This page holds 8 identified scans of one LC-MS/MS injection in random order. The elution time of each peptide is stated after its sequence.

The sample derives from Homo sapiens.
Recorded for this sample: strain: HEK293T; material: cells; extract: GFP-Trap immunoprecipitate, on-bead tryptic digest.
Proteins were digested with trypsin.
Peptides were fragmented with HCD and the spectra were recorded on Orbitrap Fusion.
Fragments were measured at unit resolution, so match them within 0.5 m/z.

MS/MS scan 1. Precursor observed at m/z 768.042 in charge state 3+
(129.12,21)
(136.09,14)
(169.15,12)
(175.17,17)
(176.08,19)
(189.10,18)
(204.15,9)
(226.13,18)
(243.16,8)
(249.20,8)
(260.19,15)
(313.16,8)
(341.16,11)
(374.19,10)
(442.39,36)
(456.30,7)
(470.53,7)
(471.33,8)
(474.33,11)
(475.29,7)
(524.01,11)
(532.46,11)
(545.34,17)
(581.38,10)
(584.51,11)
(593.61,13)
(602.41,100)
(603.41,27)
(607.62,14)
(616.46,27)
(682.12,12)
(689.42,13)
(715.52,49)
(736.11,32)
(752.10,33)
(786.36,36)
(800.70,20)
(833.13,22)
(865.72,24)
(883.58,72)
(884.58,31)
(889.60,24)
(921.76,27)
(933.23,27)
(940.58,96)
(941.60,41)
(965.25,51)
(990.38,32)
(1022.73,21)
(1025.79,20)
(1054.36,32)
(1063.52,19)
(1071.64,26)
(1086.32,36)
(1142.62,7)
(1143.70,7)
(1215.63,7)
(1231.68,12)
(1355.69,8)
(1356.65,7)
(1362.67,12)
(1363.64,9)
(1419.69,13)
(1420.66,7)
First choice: MGANSLERM[Oxidation]GPAMGPALGAGIER - 0.99
Fragment ions:
ion	m/z
y1+	175.17
b2+	189.10
b3+	260.19
b4+	374.19
y9++	442.39
y4-H2O+	456.30
y4+	474.33
b10++	532.46
y5+	545.34
y6+	602.41
y6+ iso1	603.41
b12++	616.46
b13++ or y20+++	682.12
y7+	715.52
y8+	786.36
y16++	800.70
y9+	883.58
y9+ iso1	884.58
y18++	921.76
y10+	940.58
y10+ iso1	941.60
y19++	965.25
b10+	1063.52
y11+	1071.64
y22++	1086.32
b12+	1231.68
b13+	1362.67
b13+ iso1	1363.64
b14+	1419.69
b14+ iso1	1420.66
Elution time: 50.1 minutes

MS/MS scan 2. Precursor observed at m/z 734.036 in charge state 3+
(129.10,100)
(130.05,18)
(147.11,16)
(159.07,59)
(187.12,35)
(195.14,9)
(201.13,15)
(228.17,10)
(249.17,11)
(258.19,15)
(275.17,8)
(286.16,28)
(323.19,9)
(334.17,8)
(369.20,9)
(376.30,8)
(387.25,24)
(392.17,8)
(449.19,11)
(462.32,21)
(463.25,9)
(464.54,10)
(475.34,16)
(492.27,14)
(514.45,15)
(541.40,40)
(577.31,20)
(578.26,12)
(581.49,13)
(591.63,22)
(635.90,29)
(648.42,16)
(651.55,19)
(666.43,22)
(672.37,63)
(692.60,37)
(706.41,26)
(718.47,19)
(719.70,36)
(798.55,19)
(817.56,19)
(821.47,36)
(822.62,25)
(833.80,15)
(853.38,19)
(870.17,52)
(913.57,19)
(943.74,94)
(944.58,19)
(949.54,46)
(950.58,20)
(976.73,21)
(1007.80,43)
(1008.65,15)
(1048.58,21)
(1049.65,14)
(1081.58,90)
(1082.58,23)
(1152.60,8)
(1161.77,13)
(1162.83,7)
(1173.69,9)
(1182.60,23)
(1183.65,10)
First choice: SVKFWDFELVKDENSTQK - 0.99
Fragment ions:
ion	m/z
y1-H2O+	129.10
y1+	147.11
Imm-W	159.07
b2+	187.12
y2-NH3+	258.19
y2+	275.17
y3+	376.30
b4+	462.32
y8++	475.34
y5+	577.31
y10++	581.49
b5+	648.42
y16+++	672.37
y6+	706.41
y12++	719.70
y7+	821.47
y14++	870.17
y15++	943.74
y8+	949.54
y8+ iso1	950.58
y16++	1007.80
y9+	1048.58
y9+ iso1	1049.65
b9+	1152.60
y10+	1161.77
y10+ iso1	1162.83
Elution time: 59.7 minutes

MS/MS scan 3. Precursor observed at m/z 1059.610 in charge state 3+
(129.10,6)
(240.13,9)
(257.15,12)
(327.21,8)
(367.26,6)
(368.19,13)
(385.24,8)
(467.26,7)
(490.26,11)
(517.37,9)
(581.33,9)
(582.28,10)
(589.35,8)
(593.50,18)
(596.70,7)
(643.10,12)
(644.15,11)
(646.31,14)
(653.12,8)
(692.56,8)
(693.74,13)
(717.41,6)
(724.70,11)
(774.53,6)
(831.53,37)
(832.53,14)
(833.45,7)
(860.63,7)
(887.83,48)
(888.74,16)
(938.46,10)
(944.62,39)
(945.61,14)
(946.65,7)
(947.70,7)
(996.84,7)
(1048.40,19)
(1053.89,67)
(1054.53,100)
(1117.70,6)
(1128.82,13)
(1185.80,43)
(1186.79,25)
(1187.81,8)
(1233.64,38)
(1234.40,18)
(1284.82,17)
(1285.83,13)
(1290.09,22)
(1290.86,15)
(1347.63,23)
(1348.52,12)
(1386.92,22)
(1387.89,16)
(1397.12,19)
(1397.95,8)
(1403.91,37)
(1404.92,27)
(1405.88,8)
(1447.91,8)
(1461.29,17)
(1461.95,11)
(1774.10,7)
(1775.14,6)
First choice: QQQVDIPLRLLVPTQYVGAIIGKEGATIR - 0.99
Fragment ions:
ion	m/z
b2++	129.10
b2-NH3+	240.13
b2+	257.15
b3-H2O+	367.26
b3-NH3+	368.19
b3+	385.24
b4-NH3+	467.26
y5+	517.37
b5-H2O+	581.33
b5-NH3+	582.28
y12++	593.50
b10++	596.70
y13++	643.10
y6+	646.31
b11++	653.12
y14++	724.70
y7+	774.53
y8+	831.53
y8+ iso1	832.53
y24+++	860.63
y17++ or b24+++	887.83
y9+	944.62
y9+ iso1	945.61
b17++	996.84
precursor-H2O+++	1053.89
y11+	1128.82
y12+	1185.80
y12+ iso1	1186.79
y23++	1233.64
y13+	1284.82
y13+ iso1	1285.83
y24++	1290.09
y25++	1347.63
b12-NH3+	1386.92
b12-NH3+ iso1	1387.89
y26++	1397.12
b12+	1403.91
b12+ iso1	1404.92
y14+	1447.91
y27++	1461.29
y17+	1774.10
y17+ iso1	1775.14
Elution time: 99.4 minutes

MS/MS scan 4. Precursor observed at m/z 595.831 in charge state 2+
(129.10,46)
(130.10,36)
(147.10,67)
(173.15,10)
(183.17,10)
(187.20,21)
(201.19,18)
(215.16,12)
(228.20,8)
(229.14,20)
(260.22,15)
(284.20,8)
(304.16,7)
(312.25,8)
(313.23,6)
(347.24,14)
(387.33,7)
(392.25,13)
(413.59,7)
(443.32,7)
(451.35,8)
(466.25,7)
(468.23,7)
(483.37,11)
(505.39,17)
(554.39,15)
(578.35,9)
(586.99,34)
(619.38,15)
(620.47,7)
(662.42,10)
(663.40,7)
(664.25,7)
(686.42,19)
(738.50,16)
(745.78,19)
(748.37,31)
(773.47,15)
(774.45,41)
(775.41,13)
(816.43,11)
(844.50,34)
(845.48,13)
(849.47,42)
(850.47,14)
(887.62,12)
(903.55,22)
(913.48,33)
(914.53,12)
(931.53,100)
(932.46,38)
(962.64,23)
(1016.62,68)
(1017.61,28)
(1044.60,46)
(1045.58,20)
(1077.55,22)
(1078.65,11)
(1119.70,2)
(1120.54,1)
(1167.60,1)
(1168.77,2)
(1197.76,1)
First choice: [Gln->pyro-Glu]-QLSRFASASIK - 0.99
Fragment ions:
ion	m/z
y1-H2O+	129.10
y1+	147.10
y2+	260.22
a3+	284.20
b3+	312.25
y3+	347.24
b7++	387.33
b4-NH3+	451.35
b9++	466.25
b4+	468.23
y5+	505.39
precursor-H2O++	586.99
b6+	686.42
b7+	773.47
b8+	844.50
b8+ iso1	845.48
a9+	903.55
b9-H2O+	913.48
b9+	931.53
b9+ iso1	932.46
b10+	1044.60
b10+ iso1	1045.58
Elution time: 48.2 minutes

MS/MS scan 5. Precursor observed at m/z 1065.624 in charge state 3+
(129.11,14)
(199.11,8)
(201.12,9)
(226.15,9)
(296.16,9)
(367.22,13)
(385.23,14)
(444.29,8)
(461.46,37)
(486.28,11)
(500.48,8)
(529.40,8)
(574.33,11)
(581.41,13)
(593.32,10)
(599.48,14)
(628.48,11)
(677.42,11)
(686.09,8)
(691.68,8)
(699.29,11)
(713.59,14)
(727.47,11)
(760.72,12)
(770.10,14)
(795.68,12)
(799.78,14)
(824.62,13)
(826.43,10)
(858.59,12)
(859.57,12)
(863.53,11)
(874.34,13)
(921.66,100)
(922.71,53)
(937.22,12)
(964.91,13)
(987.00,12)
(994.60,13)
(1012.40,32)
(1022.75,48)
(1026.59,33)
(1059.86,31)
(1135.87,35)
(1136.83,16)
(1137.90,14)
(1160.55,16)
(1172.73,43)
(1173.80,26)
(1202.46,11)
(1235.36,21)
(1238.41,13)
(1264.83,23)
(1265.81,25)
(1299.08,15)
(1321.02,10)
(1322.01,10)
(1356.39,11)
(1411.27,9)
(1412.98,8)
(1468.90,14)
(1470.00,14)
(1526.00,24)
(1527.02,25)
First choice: VTLATLKMSVQPTVSLGGFEITPPVVLRLK - 0.99
Fragment ions:
ion	m/z
y1-H2O+	129.11
b2+	201.12
b4-H2O+	367.22
b4+	385.23
y8++	461.46
b5+	486.28
y4+	529.40
b6-H2O+	581.41
b6+	599.48
y5+	628.48
b13++	686.09
b7+ or y6+	727.47
b15-H2O++	770.10
y7+	824.62
b8+	858.59
y16++	863.53
y8+	921.66
y8+ iso1	922.71
y19++	1012.40
y9+	1022.75
b10-H2O+	1026.59
precursor-H2O+++	1059.86
y10+	1135.87
y10+ iso1	1136.83
b11+	1172.73
b11+ iso1	1173.80
y11+	1264.83
y24++	1299.08
b14+	1470.00
y14+	1526.00
y14+ iso1	1527.02
Elution time: 102.2 minutes

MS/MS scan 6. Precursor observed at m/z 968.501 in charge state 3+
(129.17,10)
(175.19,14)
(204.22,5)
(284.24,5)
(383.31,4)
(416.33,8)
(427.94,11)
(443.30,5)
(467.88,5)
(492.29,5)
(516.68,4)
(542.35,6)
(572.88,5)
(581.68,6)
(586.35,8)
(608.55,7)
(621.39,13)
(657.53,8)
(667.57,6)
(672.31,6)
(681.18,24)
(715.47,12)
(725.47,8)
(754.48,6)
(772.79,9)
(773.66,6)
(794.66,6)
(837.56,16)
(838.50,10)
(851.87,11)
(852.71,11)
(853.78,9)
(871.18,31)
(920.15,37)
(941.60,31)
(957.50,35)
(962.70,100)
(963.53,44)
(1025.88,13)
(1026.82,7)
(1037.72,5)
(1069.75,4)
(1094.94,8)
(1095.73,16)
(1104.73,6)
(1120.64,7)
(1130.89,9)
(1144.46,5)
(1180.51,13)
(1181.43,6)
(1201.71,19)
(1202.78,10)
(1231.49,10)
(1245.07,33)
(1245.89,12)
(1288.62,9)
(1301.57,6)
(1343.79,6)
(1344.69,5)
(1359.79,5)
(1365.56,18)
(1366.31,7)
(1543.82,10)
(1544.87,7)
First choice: GGGGGRRQQPPLAQPSASPYPEAVELQR - 0.99
Fragment ions:
ion	m/z
y1+	175.19
y3+	416.33
b9++	427.94
b14++	681.18
y6+	715.47
y14++ or b16++	772.79
b9-NH3+	837.56
b9-NH3+ iso1	838.50
b18++	851.87
y8+	941.60
precursor-H2O+++	962.70
y19++	1025.88
b22++	1094.94
y9+	1104.73
b23++	1130.89
b24++	1180.51
y10+	1201.71
y10+ iso1	1202.78
y22++	1231.49
b25++	1245.07
y11+	1288.62
b14-NH3+	1343.79
b14-NH3+ iso1	1344.69
y12+	1359.79
b27++	1365.56
y14+	1543.82
Elution time: 38.9 minutes

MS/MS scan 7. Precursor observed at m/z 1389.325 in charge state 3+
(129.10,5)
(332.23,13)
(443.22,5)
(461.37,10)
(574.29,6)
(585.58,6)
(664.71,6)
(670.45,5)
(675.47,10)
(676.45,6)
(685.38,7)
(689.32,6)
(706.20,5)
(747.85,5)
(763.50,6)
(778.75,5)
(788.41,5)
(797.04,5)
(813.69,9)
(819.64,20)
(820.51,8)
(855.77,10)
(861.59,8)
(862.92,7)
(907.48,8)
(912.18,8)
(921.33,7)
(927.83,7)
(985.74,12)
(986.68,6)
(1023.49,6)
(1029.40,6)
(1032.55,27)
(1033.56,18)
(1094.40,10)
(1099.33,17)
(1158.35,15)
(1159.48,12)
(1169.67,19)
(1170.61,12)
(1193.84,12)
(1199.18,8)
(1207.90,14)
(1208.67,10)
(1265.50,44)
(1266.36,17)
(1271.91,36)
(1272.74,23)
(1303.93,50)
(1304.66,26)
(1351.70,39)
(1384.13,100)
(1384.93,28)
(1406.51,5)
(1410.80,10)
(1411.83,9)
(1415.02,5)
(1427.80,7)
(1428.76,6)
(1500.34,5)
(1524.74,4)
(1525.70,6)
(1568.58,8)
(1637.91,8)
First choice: DYYSRKEEQEVQATLESEEVDLNAGLHGNWTLENAK - 0.99
Fragment ions:
ion	m/z
y1-H2O+	129.10
y3+	332.23
y4-H2O+	443.22
y4+	461.37
y5+	574.29
y10++	585.58
y12++	670.45
y6+	675.47
b5+	685.38
y15++	819.64
y7+	861.59
b16++	985.74
y9+	1032.55
y9+ iso1	1033.56
y20++	1099.33
b19++	1158.35
y10+	1169.67
y10+ iso1	1170.61
b20++	1207.90
b21++	1265.50
y13+	1410.80
y13+ iso1	1411.83
b11+	1427.80
b11+ iso1	1428.76
y14+	1524.74
y15+	1637.91
Elution time: 83.5 minutes

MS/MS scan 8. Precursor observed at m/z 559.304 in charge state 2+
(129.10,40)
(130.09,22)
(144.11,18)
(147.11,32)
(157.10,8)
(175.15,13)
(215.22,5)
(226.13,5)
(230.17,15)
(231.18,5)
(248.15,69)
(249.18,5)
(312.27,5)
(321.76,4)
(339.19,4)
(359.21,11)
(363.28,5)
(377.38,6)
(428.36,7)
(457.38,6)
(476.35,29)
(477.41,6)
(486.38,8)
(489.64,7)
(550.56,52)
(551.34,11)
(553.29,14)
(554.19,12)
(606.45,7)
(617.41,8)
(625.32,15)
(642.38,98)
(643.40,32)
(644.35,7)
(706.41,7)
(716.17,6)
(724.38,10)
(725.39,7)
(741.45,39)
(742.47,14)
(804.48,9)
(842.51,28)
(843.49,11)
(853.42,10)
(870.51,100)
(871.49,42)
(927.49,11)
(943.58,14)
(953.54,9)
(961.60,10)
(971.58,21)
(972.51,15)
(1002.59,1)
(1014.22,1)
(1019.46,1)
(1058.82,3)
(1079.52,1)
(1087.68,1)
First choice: RWIADVETK - 0.99
Fragment ions:
ion	m/z
a1+ or y1-H2O+	129.10
y1+	147.11
y2-H2O+	230.17
y2+	248.15
b5++	321.76
y3-H2O+	359.21
y3+	377.38
a3+	428.36
y4+	476.35
y4+ iso1	477.41
b8++	486.38
precursor-H2O++	550.56
b5-NH3+	625.32
b5+	642.38
b5+ iso1	643.40
b6-NH3+	724.38
b6+	741.45
b6+ iso1	742.47
a7+	842.51
b7-NH3+	853.42
b7+	870.51
b7+ iso1	871.49
a8+ or y8-H2O+	943.58
b8-H2O+	953.54
y8+	961.60
b8+	971.58
b8+ iso1	972.51
Elution time: 21.8 minutes